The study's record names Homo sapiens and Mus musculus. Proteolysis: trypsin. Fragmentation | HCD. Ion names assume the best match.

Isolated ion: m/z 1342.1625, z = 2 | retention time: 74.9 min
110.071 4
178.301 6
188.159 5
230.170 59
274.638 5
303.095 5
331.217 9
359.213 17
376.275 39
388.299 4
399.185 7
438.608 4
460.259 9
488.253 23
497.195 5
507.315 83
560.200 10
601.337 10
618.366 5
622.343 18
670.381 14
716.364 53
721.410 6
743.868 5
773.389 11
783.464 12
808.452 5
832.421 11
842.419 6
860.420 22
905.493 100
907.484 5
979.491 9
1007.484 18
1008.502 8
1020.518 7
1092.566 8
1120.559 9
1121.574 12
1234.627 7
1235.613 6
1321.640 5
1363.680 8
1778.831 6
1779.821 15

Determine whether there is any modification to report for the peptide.
Yes. Modification list: a TMT 6/10/11-plex tag on the N-terminus, deamidation on N4 and a TMT 6/10/11-plex tag on K20.

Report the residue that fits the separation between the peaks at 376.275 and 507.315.
The gap comes to 131.040. The residue that fits is methionine (M), residue mass 131.040.

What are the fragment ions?
- intact tag, 230.17
- a1, 331.22
- b1, 359.21
- y1, 376.28
- internal DPSV, 399.19
- a2, 460.26
- b2, 488.25
- y2, 507.32
- b3, 601.34
- y3, 622.34
- b4, 716.36
- y4, 721.41
- b5, 773.39
- y5, 808.45
- a6, 832.42
- b6-H2O, 842.42
- b6, 860.42
- y6, 905.49
- a7, 979.49
- b7, 1007.48
- y7, 1020.52
- b8, 1120.56
- b9, 1234.63
- y10, 1321.64
- b14, 1778.83

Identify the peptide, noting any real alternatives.
[TMT6plex]-EELN[Deamidated]GSFLNQTEADPSVDMK[TMT6plex], 0.99

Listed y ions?
y1, y2, y3, y4, y5, y6, y7 and y10.

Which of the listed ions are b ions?
b1, b2, b3, b4, b5, b6, b7, b8, b9 and b14.